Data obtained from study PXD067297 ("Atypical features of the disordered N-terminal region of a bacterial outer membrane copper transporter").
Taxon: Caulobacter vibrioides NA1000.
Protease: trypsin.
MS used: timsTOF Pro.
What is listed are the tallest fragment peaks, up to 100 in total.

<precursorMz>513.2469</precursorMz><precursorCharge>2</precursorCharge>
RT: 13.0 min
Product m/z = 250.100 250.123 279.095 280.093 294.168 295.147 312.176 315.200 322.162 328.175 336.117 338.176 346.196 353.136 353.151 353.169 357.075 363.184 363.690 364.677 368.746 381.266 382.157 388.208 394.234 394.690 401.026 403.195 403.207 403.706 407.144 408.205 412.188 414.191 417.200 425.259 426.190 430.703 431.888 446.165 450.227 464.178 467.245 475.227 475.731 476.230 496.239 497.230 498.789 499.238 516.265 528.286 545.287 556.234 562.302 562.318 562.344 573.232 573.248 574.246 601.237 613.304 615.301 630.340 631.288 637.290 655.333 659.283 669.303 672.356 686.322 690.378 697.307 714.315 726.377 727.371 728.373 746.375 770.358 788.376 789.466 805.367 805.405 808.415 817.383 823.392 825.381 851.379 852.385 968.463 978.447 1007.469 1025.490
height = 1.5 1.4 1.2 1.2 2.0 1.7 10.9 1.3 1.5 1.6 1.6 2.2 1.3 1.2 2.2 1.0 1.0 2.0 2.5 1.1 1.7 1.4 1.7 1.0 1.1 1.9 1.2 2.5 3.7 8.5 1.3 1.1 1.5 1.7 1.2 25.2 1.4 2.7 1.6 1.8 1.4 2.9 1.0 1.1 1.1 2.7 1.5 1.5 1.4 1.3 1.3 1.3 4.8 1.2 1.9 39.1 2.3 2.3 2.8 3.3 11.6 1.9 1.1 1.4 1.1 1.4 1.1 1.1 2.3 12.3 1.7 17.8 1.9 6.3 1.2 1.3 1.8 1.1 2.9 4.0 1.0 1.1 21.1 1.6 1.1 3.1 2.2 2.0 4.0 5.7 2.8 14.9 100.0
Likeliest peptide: GYDQHLHR [99%]
Modified residues: none | Chemical formula: C44H64N16O13 | Bond coverage: 7 of 7 | Protein match: Aminotransferase class I family protein (CCNA_02244, A0A0H3C9C3) | Residues: 313-320 | Taxon: Caulobacter vibrioides | Precursor neutral mass: 1024.479 Da | Termini: one end was not made by the enzyme | Residues the ladder does not order: none
What each peak is: int YD at 279.095 | y2-H2O at 294.168 | y2-NH3 at 295.147 | y2 at 312.176 | b3 at 336.117 | int HLH at 388.208 | y6-NH3(2+) at 394.690 | y6(2+) at 403.207 | y3 at 425.259 | b7(2+) at 426.190 | b4-H2O at 446.165 | b4 at 464.178 | y7-H2O(2+) at 475.731 | y7-NH3(2+) at 476.230 | int QHLH at 516.265 | y4-NH3 at 545.287 | y4 at 562.318 | b5 at 601.237 | a6 at 686.322 | y5 at 690.378 | b6 at 714.315 | y6-NH3 at 788.376 | y6 at 805.405 | b7 at 851.379 | y7 at 968.463 | p at 1025.490